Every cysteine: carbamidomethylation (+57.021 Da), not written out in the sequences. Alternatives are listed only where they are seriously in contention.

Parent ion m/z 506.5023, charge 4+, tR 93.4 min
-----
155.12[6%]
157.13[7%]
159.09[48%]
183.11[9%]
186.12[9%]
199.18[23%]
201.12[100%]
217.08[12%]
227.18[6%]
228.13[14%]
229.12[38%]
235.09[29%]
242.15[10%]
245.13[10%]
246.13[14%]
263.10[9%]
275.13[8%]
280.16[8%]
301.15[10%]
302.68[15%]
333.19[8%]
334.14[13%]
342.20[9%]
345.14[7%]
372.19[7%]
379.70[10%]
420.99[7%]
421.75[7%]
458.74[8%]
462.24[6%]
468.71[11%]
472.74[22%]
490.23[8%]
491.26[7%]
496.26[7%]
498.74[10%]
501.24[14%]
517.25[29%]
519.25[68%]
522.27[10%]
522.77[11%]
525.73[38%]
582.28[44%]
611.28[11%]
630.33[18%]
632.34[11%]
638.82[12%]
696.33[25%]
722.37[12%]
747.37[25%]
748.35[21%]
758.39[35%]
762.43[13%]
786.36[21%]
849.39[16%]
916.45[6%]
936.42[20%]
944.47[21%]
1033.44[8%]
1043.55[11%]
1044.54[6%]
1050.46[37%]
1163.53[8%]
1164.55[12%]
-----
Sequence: GKDFAIDIINSTHDYWK (secure, 99%)
PTMs: none; Elemental formula: C93H135N23O28; Theoretical neutral mass: 2021.9847 Da; Error: -2.3 ppm; Explained intensity: 61%; Neutral mass: 2021.980 Da; Stretches of unproven order: G1-K2, F4-A5, W16-K17
Peak annotations:
159.09 → imm W
186.12 → b2
199.18 → int(II-CO)
201.12 → int(ID-CO)
227.18 → int(II)
228.13 → int(IN)
229.12 → int(ID)
263.10 → int(DF)
301.15 → b3
333.19 → y2
334.14 → int(DFA)
342.20 → int(IDI)
462.24 → int(KDFA)
468.71 → y7(2+)
491.26 → a5
496.26 → y3
501.24 → b5-H2O
519.25 → b5
525.73 → y8(2+)
582.28 → y9(2+)
611.28 → y4
632.34 → b6
638.82 → y10(2+)
696.33 → y11(2+)
747.37 → b7
748.35 → y5
849.39 → y6
936.42 → y7
1033.44 → y8-NH3
1050.46 → y8

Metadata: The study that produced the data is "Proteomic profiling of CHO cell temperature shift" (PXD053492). Source organism: Cricetulus griseus. Sample conditions: strain: CHO-K1 (monoclonal antibody producing); material: cells; medium: SFM-II; treatment: 37 °C (no shift). The digest was prepared with trypsin. Mass spectrometer: Orbitrap Eclipse. Fragmentation method: HCD.